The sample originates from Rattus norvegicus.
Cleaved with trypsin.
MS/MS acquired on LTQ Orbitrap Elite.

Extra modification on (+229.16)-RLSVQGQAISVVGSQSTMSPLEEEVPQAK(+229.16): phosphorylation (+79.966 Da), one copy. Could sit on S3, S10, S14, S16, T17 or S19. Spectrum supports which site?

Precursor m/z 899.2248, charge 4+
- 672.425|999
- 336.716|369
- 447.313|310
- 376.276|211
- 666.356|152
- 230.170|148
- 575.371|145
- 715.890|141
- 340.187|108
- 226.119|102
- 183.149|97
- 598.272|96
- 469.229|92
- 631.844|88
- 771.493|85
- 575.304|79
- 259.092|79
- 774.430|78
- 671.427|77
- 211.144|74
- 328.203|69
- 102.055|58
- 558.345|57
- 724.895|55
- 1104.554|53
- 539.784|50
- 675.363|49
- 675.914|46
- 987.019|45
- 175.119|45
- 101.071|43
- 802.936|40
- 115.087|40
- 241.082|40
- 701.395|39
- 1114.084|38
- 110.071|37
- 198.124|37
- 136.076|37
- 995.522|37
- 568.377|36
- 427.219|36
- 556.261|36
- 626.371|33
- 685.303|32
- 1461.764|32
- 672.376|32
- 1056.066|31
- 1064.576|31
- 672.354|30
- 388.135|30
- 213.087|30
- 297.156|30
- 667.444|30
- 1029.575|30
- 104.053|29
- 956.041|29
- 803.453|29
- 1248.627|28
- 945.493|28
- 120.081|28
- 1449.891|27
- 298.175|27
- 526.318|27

The ion evidence from b7²⁺ at 539.784, b8²⁺ at 575.304 and b9²⁺ at 631.844 matches a modified S3 and not a modification on S10. Putting the modification on S3 matches b8²⁺ at 575.304, b9²⁺ at 631.844 and b3 at 666.356; putting it on S14 does not. Agreement with b8²⁺ at 575.304, b9²⁺ at 631.844 and b3 at 666.356 is found for S3 but not for S16. The modification sits at S3, so the peptide is (+229.16)-RLS(+79.97)VQGQAISVVGSQSTMSPLEEEVPQAK(+229.16).

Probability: 99%
Labelled peaks: y4 (672.43) | y4²⁺ (336.72) | y2 (447.31) | y1 (376.28) | b3 (666.36) | cleaved tag (230.17) | y3 (575.37) | b11-H2O²⁺ (715.89) | int. PLE (340.19) | int. PQ (226.12) | int. PL-CO (183.15) | int. PLEEE (598.27) | int. PLEE (469.23) | b9²⁺ (631.84) | y5 (771.49) | b8²⁺ (575.30) | int. EE (259.09) | b12²⁺ (774.43) | int. PL (211.14) | y4-NH3²⁺ (328.20) | E immonium (102.06) | y3-NH3 (558.35) | b11²⁺ (724.90) | b19-H2O²⁺ (1104.55) | b7²⁺ (539.78) | b10²⁺ (675.36) | Q immonium (101.07) | b13²⁺ (802.94) | int. EE-H2O (241.08) | y19-H2O²⁺ (1114.08) | int. PQ-CO (198.12) | b3-H3PO4 (568.38) | int. SPLE (427.22) | b10-H3PO4²⁺ (626.37) | b19-H3PO4²⁺ (1064.58) | int. EEE (388.14) | int. PQA (297.16) | b4-H3PO4 (667.44) | y7 (1029.58) | M immonium (104.05) | b16-NH3²⁺ (945.49) | int. SPL (298.18) | b8-H3PO4²⁺ (526.32)